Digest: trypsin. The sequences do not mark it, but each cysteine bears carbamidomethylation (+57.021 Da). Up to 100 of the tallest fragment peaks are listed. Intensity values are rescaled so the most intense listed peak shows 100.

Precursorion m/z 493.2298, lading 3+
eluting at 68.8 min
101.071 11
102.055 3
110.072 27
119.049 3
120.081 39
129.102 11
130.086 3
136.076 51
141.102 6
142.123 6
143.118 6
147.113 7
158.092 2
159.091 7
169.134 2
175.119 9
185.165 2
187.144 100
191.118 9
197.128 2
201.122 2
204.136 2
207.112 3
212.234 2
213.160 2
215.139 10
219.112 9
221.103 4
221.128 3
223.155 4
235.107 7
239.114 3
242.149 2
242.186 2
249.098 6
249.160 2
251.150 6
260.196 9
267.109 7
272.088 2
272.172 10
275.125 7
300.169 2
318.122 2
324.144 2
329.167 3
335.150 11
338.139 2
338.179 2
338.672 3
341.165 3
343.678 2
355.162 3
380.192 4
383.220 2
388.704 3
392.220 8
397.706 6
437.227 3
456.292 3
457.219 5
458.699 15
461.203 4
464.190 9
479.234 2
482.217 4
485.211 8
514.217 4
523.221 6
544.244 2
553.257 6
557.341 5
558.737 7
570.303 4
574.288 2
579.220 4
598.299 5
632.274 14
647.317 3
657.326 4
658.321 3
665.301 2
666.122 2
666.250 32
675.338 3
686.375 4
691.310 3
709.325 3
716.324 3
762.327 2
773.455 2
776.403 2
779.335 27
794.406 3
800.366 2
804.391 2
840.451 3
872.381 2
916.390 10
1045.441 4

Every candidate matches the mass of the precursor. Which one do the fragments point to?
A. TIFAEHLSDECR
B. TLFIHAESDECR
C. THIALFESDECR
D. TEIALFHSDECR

A.

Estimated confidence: 99%
Peak labels:
y1 +R: 175.119
y2 +C: 335.150
y3 +E: 464.190
y4 +D: 579.220
y5 +S: 666.250
y6 +L: 779.335
y7 +H: 916.390
y7^2: 458.699
y8 +E: 1045.441
y8^2: 523.221
y9^2 +A: 558.737
y10^2 +F: 632.274
b2 +TI: 215.139
y1-17: 158.092
y2-17: 318.122
y8-18^2: 514.217
b2-18: 197.128
a2: 187.144
internal FA-28: 191.118
internal LS: 201.122
internal FA: 219.112
internal HL-28: 223.155
internal EH-28: 239.114
internal EH-18: 249.098
internal HL: 251.150
internal EH: 267.109
internal EHL: 380.192
internal FAEH: 485.211
immonium E: 102.055
immonium H: 110.072
immonium F: 120.081